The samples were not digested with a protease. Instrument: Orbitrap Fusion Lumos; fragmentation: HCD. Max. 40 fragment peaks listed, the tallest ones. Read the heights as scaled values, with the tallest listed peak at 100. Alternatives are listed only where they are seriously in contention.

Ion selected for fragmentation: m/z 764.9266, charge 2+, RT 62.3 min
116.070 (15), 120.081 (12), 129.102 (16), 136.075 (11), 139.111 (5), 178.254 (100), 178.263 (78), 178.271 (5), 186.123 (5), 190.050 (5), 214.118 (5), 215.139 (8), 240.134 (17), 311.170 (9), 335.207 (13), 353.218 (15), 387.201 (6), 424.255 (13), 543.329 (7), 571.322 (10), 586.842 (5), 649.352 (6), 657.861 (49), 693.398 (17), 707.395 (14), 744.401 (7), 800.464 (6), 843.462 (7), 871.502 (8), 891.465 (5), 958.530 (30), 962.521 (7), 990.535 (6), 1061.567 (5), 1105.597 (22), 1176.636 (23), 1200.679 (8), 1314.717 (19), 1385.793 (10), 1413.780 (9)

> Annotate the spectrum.
116.070 y1 | 215.139 y2 | 800.464 y7 | 871.502 y8 | 958.530 y9 | 1105.597 y10 | 1176.636 y11 | 240.134 b2 | 353.218 b3 | 424.255 b4 | 571.322 b5 | 1200.679 b11 | 1314.717 b12 | 657.861 b12^2 | 1413.780 b13 | 707.395 b13^2 | 311.170 y3-18 | 335.207 b3-18 | 649.352 b12-17^2 | 543.329 a5 | 1385.793 a13 | 186.123 NV-28 internal | 214.118 NV internal | 120.081 immonium F

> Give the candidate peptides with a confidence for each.
- [Gln->pyro-Glu]-QKIAFSATRTINVP, secure, 99%

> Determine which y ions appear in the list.
y1, y2, y7, y8, y9, y10 and y11.